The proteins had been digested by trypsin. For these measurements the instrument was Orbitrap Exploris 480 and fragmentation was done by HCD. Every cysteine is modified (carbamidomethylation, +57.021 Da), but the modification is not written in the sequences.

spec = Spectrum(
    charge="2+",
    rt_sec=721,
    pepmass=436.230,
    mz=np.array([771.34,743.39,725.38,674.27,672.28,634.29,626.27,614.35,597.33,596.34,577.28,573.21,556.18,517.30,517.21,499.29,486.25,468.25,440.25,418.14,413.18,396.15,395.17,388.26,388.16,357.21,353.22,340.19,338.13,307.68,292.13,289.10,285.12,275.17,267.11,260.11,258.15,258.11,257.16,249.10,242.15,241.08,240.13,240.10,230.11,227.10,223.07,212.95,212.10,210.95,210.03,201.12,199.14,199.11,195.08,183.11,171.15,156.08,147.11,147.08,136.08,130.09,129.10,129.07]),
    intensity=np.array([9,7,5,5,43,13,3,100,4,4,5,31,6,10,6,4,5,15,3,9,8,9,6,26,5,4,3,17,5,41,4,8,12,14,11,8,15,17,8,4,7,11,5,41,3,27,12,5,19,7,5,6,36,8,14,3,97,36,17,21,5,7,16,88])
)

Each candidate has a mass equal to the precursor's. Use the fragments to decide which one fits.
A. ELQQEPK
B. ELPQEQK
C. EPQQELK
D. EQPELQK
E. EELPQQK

Answer: D, EQPELQK.

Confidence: 98%
Ion assignments:
129.10	y1-H2O
130.09	y1-NH3
147.11	y1
230.11	a2
240.10	b2-H2O
241.08	b2-NH3
257.16	y2-H2O
258.11	b2
258.15	y2-NH3
275.17	y2
307.68	y5++
338.13	b3-NH3
340.19	internal PEL
388.26	y3
468.25	internal QPEL
499.29	y4-H2O
517.30	y4
596.34	y5-H2O
597.33	y5-NH3
614.35	y5
725.38	y6-NH3